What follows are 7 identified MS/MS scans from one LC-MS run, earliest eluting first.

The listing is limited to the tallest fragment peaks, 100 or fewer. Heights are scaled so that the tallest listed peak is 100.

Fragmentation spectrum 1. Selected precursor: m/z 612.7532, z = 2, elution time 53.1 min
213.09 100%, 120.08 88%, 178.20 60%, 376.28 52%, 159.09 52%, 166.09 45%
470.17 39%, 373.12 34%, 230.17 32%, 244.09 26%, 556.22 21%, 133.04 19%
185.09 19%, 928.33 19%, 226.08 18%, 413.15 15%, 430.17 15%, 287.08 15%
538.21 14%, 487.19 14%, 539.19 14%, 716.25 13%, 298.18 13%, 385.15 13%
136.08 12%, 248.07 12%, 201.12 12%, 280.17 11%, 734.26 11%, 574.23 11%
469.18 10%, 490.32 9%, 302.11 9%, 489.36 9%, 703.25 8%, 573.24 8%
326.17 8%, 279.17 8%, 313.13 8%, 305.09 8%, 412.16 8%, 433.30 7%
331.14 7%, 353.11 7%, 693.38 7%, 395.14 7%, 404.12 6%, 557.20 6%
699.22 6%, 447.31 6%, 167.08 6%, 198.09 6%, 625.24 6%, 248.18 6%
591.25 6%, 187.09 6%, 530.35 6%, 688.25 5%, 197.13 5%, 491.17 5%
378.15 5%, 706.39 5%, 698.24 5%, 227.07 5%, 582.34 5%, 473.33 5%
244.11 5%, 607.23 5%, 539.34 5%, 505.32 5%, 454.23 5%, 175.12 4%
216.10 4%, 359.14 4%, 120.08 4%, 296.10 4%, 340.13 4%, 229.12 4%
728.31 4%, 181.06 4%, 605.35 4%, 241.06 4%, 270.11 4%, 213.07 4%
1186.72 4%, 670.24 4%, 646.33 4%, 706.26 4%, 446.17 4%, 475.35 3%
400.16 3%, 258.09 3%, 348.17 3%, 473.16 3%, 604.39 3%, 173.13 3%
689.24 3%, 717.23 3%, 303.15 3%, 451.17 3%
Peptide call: QDWGSC[Carbamidomethyl]PDIF
Match confidence: near certain, 99%
Ions assigned: Imm-F = 120.08 | Imm-W = 159.09 | y1 = 166.09 | b4-NH3 = 470.17 | internal-C[Carbamidomethyl]PD = 373.12 | b2 = 244.09 | b5-H2O = 556.22 | Imm-C(cam) = 133.04 | b8-H2O = 928.33 | b2-H2O = 226.08 | b3-NH3 = 413.15 | b3 = 430.17 | internal-GSC[Carbamidomethyl]-H2O = 287.08 | b4 = 487.19 | b6-H2O = 716.25 | b6 = 734.26 | b5 = 574.23 | b4-H2O = 469.18 | internal-PDI = 326.17 | y2 = 279.17 | internal-WGS-H2O = 313.13 | internal-GSC[Carbamidomethyl] = 305.09 | b3-H2O = 412.16 | internal-WGS = 331.14 | b5-NH3 = 557.20 | internal-WGSC[Carbamidomethyl] = 491.17 | b2-NH3 = 227.07 | a2 = 216.10 | internal-DWG = 359.14 | a6 = 706.26 | internal-DWGS = 446.17 | b6-NH3 = 717.23

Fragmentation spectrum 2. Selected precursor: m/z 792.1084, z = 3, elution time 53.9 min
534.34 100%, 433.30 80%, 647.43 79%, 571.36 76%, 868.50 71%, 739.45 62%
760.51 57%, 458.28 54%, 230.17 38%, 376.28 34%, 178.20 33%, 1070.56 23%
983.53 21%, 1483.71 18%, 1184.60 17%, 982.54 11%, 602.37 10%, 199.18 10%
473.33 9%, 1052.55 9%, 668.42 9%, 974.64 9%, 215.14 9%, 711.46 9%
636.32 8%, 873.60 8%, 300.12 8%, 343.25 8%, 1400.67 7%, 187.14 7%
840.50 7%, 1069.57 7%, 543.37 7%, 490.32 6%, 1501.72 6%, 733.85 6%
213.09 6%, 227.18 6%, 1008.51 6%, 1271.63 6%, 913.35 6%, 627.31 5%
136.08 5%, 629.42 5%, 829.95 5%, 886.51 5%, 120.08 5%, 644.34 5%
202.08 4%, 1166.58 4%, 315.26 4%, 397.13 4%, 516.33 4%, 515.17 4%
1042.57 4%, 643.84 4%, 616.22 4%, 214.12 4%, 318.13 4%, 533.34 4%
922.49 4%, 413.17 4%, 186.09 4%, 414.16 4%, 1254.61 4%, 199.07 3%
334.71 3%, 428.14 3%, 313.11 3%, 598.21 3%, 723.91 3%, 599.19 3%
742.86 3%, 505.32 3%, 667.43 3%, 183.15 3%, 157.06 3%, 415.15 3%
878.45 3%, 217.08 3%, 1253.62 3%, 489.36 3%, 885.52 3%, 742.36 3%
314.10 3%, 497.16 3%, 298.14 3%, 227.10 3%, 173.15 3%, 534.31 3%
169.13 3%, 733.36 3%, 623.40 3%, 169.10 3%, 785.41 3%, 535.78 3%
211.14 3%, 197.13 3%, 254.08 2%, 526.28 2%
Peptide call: [TMT6plex]-IDLPAEN[Deamidated]SNSETIIITGK[TMT6plex]
Match confidence: near certain, 98%
Ions assigned: y3 = 534.34 | y2 = 433.30 | y4 = 647.43 | b3 = 571.36 | b6 = 868.50 | b5 = 739.45 | y5 = 760.51 | b2 = 458.28 | intact tag = 230.17 | y1 = 376.28 | b8 = 1070.56 | b7 = 983.53 | b12-H2O = 1483.71 | b9 = 1184.60 | internal-II-CO = 199.18 | b8-H2O = 1052.55 | b4 = 668.42 | y7 = 974.64 | internal-TI = 215.14 | a5 = 711.46 | y6 = 873.60 | internal-SET-H2O = 300.12 | b1 = 343.25 | b11 = 1400.67 | internal-TI-CO = 187.14 | a6 = 840.50 | a3 = 543.37 | b12 = 1501.72 | internal-II = 227.18 | b10 = 1271.63 | y4-H2O = 629.42 | internal-SN = 202.08 | b9-H2O = 1166.58 | a1 = 315.26 | y3-H2O = 516.33 | a8 = 1042.57 | internal-SET = 318.13 | internal-PAEN[Deamidated] = 413.17 | b10-NH3 = 1254.61 | internal-SE-H2O = 199.07 | internal-LP-CO = 183.15 | internal-SE = 217.08 | b10-H2O = 1253.62 | internal-PAE = 298.14 | internal-PA = 169.10 | internal-LP = 211.14 | internal-TI-H2O = 197.13

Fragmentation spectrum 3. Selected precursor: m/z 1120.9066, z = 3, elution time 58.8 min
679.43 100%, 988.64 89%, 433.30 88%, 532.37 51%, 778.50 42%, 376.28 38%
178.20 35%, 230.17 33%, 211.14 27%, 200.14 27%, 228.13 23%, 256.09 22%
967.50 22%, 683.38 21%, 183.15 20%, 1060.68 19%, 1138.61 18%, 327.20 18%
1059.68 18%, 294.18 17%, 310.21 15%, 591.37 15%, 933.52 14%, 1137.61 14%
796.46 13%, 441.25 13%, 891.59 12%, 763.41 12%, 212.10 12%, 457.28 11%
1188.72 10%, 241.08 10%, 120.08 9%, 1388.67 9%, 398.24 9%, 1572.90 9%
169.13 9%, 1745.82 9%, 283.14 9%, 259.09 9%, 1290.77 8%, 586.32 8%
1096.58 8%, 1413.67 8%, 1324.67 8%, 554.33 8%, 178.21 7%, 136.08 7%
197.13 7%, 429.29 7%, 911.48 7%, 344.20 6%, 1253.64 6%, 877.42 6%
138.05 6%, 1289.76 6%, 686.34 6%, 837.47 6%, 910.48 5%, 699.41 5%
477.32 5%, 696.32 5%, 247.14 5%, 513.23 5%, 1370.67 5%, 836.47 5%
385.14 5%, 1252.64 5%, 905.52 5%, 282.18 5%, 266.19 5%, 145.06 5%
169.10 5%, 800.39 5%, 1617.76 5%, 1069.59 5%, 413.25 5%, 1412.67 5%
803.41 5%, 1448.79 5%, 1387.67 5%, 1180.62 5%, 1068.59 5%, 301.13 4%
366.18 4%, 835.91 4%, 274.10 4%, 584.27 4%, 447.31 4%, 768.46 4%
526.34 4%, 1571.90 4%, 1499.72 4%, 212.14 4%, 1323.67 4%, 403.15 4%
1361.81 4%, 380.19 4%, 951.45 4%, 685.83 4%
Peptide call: GSEEPPVFLEIHYM[Oxidation]GSPNATEAPLVFVGK[TMT6plex]
Match confidence: very likely, 95%
Ions assigned: y4 = 679.43 | y7 = 988.64 | y2 = 433.30 | y3 = 532.37 | y5 = 778.50 | y1 = 376.28 | intact tag = 230.17 | internal-PL = 211.14 | b3-H2O = 256.09 | internal-PPVFLE = 683.38 | internal-PL-CO = 183.15 | y8 isotope = 1060.68 | y8 = 1059.68 | internal-PPV = 294.18 | internal-PLV = 310.21 | internal-PPVF = 441.25 | y6 = 891.59 | internal-PN = 212.10 | internal-PVFL = 457.28 | y9 = 1188.72 | internal-EE-H2O = 241.08 | Imm-F = 120.08 | internal-PV-CO = 169.13 | internal-PNA = 283.14 | internal-EE = 259.09 | y10 isotope = 1290.77 | internal-PVFLE = 586.32 | internal-PPVFL = 554.33 | Imm-Y = 136.08 | internal-PV = 197.13 | internal-PVF = 344.20 | y10 = 1289.76 | internal-PVFLEI = 699.41 | b7 = 696.32 | internal-VF = 247.14 | internal-PNATE = 513.23 | b4-H2O = 385.14 | internal-APL = 282.18 | b2 = 145.06 | internal-AP = 169.10 | internal-HY = 301.13 | b3 = 274.10 | internal-PNATEA = 584.27 | y13 = 1571.90 | b4 = 403.15 | internal-EIH = 380.19

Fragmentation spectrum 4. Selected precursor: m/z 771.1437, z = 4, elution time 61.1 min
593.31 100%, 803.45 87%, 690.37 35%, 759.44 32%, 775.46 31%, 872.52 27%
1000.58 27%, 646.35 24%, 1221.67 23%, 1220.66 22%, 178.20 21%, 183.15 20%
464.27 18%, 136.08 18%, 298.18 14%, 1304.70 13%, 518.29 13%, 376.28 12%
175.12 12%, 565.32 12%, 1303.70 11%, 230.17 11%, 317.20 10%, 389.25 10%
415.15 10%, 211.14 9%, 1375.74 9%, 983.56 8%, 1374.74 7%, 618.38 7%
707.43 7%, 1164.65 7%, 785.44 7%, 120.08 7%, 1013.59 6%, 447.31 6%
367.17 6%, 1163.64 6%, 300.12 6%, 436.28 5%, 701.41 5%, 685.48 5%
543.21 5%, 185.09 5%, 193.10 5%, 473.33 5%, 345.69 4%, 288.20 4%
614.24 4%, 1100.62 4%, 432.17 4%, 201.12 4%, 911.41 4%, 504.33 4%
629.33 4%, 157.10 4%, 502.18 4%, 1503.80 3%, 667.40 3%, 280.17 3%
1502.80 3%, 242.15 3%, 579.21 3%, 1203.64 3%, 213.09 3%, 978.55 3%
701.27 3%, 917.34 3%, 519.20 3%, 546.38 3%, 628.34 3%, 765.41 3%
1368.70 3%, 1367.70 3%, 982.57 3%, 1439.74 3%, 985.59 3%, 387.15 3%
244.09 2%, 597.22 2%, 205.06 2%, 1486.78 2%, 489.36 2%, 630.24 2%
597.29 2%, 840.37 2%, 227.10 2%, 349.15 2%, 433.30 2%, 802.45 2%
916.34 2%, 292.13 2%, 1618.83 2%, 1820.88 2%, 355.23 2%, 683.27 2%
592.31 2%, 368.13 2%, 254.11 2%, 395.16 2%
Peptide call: [TMT6plex]-SFEPLPISPSDDQAM[Oxidation]GYQLLQETIR via the M+1 peak
Match confidence: near certain, 99%
Ions assigned: b3 = 593.31 | b5 = 803.45 | b4 = 690.37 | y6 = 759.44 | a5 = 775.46 | y7 = 872.52 | y8 = 1000.58 | y5 = 646.35 | y10 isotope = 1221.67 | y10 = 1220.66 | internal-PL-CO = 183.15 | b2 = 464.27 | Imm-Y = 136.08 | internal-PIS = 298.18 | y11-CH4SO isotope = 1304.70 | y4 = 518.29 | y1 = 175.12 | a3 = 565.32 | y11-CH4SO = 1303.70 | intact tag = 230.17 | b1 = 317.20 | y3 = 389.25 | internal-PSDD = 415.15 | internal-PL = 211.14 | y12-CH4SO isotope = 1375.74 | y8-NH3 = 983.56 | y12-CH4SO = 1374.74 | y9 isotope = 1164.65 | b5-H2O = 785.44 | Imm-F = 120.08 | b7 = 1013.59 | y9 = 1163.64 | internal-PSD = 300.12 | a2 = 436.28 | internal-PSDDQ = 543.21 | internal-SP = 185.09 | y2 = 288.20 | internal-PSDDQA = 614.24 | b8 = 1100.62 | internal-IS = 201.12 | y5-NH3 = 629.33 | internal-SP-CO = 157.10 | y13-CH4SO isotope = 1503.80 | internal-PIS-H2O = 280.17 | y13-CH4SO = 1502.80 | internal-QL = 242.15 | y10-NH3 = 1203.64 | y5-H2O = 628.34 | y11 isotope = 1368.70 | y11 = 1367.70 | y8-H2O = 982.57 | a7 = 985.59 | internal-SPSD = 387.15 | internal-DQ = 244.09 | internal-M[Oxidation]G = 205.06 | internal-PISPSD = 597.29 | internal-EP = 227.10 | internal-GYQ = 349.15 | internal-YQ = 292.13 | internal-QLL = 355.23 | internal-M[Oxidation]GY = 368.13

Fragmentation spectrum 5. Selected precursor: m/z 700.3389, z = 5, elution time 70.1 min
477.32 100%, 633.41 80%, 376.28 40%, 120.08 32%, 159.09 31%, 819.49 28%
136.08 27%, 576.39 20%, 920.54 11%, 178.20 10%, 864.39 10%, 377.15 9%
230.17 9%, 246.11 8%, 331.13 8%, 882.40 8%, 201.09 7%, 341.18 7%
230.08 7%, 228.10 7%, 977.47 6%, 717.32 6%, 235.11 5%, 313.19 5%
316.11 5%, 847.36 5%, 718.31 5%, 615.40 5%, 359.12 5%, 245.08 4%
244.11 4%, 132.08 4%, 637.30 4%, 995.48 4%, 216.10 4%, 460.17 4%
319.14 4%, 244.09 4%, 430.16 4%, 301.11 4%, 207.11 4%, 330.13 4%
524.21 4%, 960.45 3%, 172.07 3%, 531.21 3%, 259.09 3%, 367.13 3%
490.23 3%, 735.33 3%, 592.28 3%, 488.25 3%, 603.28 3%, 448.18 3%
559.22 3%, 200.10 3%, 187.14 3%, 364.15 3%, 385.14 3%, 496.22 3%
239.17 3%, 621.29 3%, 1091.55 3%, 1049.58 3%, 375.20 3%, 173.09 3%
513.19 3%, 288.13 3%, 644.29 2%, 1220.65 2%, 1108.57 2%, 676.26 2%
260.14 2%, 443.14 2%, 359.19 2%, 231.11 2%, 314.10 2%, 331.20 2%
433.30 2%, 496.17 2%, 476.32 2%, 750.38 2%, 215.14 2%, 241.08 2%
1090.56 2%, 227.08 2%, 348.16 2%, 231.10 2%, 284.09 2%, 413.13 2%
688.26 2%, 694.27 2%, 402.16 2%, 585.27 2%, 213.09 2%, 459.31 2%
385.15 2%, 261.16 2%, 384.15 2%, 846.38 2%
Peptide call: SGTIFDNFLITNDEAYAEEFGNETWGVTK[TMT6plex]
Match confidence: near certain, 99%
Ions assigned: y2 = 477.32 | y4 = 633.41 | y1 = 376.28 | Imm-F = 120.08 | Imm-W = 159.09 | y5 = 819.49 | Imm-Y = 136.08 | y3 = 576.39 | y6 = 920.54 | b8-H2O = 864.39 | internal-FDN = 377.15 | intact tag = 230.17 | b3 = 246.11 | internal-TND = 331.13 | b8 = 882.40 | internal-EA = 201.09 | b4-H2O = 341.18 | internal-DN = 230.08 | b3-H2O = 228.10 | b9-H2O = 977.47 | b7-H2O = 717.32 | internal-AY = 235.11 | internal-DEA = 316.11 | b7-NH3 = 718.31 | y4-H2O = 615.40 | internal-NDE = 359.12 | internal-DE = 245.08 | internal-WG = 244.11 | b9 = 995.48 | internal-TN = 216.10 | internal-TNDE = 460.17 | internal-FGN = 319.14 | internal-NE = 244.09 | internal-NDEA = 430.16 | internal-GNE = 301.11 | internal-AY-CO = 207.11 | internal-AEE = 330.13 | internal-FDNF = 524.21 | internal-GN = 172.07 | internal-EE = 259.09 | internal-IFDN = 490.23 | b7 = 735.33 | b5-H2O = 488.25 | b6-H2O = 603.28 | internal-EFGN = 448.18 | internal-TI-CO = 187.14 | internal-EAY = 364.15 | y2 2+ = 239.17 | b6 = 621.29 | b10-H2O isotope = 1091.55 | y7 = 1049.58 | internal-NFL = 375.20 | internal-EA-CO = 173.09 | internal-TW = 288.13 | y9 = 1220.65 | b10 = 1108.57 | internal-TW-CO = 260.14 | b4 = 359.19 | a4 = 331.20 | internal-TI = 215.14 | internal-EE-H2O = 241.08 | b10-H2O = 1090.56 | internal-ET = 231.10 | internal-GNET = 402.16 | internal-ET-H2O = 213.09 | y2-H2O = 459.31 | internal-IF = 261.16

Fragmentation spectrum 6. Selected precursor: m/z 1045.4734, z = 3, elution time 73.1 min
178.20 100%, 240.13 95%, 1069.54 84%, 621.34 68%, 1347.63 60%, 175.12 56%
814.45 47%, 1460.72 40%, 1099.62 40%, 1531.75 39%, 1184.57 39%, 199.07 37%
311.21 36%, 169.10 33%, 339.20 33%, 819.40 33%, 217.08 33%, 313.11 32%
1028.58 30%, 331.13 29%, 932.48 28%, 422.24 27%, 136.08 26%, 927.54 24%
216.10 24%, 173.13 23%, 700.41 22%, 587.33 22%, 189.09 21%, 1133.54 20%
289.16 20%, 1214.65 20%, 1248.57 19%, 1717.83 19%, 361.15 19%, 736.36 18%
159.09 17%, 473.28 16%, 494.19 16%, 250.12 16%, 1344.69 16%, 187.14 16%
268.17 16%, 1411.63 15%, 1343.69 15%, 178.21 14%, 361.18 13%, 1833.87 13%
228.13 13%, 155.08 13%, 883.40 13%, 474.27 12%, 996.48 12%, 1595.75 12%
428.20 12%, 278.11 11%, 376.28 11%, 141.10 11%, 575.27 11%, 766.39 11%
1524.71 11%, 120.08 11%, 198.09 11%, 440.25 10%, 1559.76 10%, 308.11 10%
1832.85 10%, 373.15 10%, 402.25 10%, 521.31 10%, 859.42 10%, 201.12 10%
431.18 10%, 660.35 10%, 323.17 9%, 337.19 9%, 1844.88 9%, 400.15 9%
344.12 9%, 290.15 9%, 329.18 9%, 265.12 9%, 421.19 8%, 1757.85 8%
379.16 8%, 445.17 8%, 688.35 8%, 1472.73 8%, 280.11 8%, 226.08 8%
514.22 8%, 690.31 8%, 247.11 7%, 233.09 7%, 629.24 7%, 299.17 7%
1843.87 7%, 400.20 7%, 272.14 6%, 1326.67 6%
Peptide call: DTNYTLNTDSLDWALYDHLM[Oxidation]DFLADR
Match confidence: near certain, 99%
Ions assigned: y9-CH4SO = 1069.54 | y5 = 621.34 | y11-CH4SO = 1347.63 | y1 = 175.12 | y12-CH4SO = 1460.72 | y13-CH4SO = 1531.75 | y10-CH4SO = 1184.57 | b2-H2O = 199.07 | y7-CH4SO = 819.40 | b2 = 217.08 | b3-H2O = 313.11 | b3 = 331.13 | y8-CH4SO = 932.48 | Imm-Y = 136.08 | a2 = 189.09 | y9 = 1133.54 | y10 = 1248.57 | y14-CH4SO = 1717.83 | internal-TNY-H2O = 361.15 | y6 = 736.36 | Imm-W = 159.09 | b4 = 494.19 | y11 = 1411.63 | y3 = 361.18 | y15-CH4SO isotope = 1833.87 | y7 = 883.40 | y4 = 474.27 | y8 = 996.48 | y13 = 1595.75 | y12 = 1524.71 | Imm-F = 120.08 | y15-CH4SO = 1832.85 | internal-DWA = 373.15 | internal-DSLD = 431.18 | y2 = 290.15 | internal-TLN = 329.18 | internal-TNY = 379.16 | b6-H2O = 690.31 | y2-H2O = 272.14

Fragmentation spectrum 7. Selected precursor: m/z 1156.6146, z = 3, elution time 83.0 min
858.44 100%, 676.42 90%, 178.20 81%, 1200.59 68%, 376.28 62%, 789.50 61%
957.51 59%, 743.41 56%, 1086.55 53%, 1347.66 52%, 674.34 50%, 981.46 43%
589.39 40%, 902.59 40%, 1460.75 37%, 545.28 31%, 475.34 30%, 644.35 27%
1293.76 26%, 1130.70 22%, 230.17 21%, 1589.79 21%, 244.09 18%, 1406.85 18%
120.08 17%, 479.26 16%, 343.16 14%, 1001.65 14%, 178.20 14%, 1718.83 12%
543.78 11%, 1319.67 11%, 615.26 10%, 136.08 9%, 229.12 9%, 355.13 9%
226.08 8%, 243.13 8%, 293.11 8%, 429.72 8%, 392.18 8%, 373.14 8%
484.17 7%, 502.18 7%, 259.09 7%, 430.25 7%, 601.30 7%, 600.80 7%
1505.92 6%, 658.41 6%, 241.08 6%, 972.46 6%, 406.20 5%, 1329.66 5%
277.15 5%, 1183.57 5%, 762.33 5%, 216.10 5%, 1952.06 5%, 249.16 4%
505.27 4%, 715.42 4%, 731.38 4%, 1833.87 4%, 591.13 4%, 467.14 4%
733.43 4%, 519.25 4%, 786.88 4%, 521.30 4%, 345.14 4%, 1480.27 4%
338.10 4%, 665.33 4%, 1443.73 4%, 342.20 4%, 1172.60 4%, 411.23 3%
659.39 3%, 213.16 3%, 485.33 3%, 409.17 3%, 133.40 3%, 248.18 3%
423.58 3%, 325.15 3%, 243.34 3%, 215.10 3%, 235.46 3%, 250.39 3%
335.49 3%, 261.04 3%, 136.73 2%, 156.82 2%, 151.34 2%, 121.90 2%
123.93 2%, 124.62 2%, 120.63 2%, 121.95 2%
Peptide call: [TMT6plex]-AEDVVDVENFLEENEVLYEVLISNVK[TMT6plex] via the M+1 peak
Match confidence: near certain, 99%
Ions assigned: b6 = 858.44 | y4 = 676.42 | b9 = 1200.59 | y1 = 376.28 | y5 = 789.50 | b7 = 957.51 | b5 = 743.41 | b8 = 1086.55 | b10 = 1347.66 | y3 = 589.39 | y6 = 902.59 | b11 = 1460.75 | b3 = 545.28 | y2 = 475.34 | b4 = 644.35 | y9 = 1293.76 | y8 = 1130.70 | intact tag = 230.17 | b12 = 1589.79 | internal-EN = 244.09 | y10 = 1406.85 | Imm-F = 120.08 | internal-VEN = 343.16 | y7 = 1001.65 | b13 = 1718.83 | a10 = 1319.67 | Imm-Y = 136.08 | internal-VE = 229.12 | internal-EEN-H2O = 355.13 | internal-EN-H2O = 226.08 | internal-LE = 243.13 | internal-YE = 293.11 | internal-YEV = 392.18 | internal-EEN = 373.14 | internal-EENE = 502.18 | internal-EE = 259.09 | b2 = 430.25 | y11 = 1505.92 | y4-H2O = 658.41 | internal-EE-H2O = 241.08 | internal-LYE = 406.20 | b10-H2O = 1329.66 | internal-LY = 277.15 | b9-NH3 = 1183.57 | internal-EN-CO = 216.10 | internal-LY-CO = 249.16 | internal-EVLY = 505.27 | a5 = 715.42 | internal-FLEE = 519.25 | b11-NH3 = 1443.73 | internal-EVL = 342.20 | a9 = 1172.60 | y4-NH3 = 659.39 | internal-VL = 213.16 | internal-VEN-H2O = 325.15 | internal-DV = 215.10

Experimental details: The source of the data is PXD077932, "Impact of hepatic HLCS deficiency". organism=Mus musculus. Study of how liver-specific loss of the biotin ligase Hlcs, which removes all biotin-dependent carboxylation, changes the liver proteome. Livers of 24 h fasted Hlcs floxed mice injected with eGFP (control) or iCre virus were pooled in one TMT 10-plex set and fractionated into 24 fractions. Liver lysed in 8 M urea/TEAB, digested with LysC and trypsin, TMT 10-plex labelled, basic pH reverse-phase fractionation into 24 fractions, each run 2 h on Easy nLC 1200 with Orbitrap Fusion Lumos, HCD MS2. The sample: run type: fraction series; material: liver; genotype: Hlcs floxed; time: 24 h fasted; tmt mix: eGFP-injected control and iCre-injected Hlcs liver knockout; fraction: 1. Proteins were subjected to digestion with trypsin. The instrument was Orbitrap Fusion Lumos, and the fragmentation method was HCD.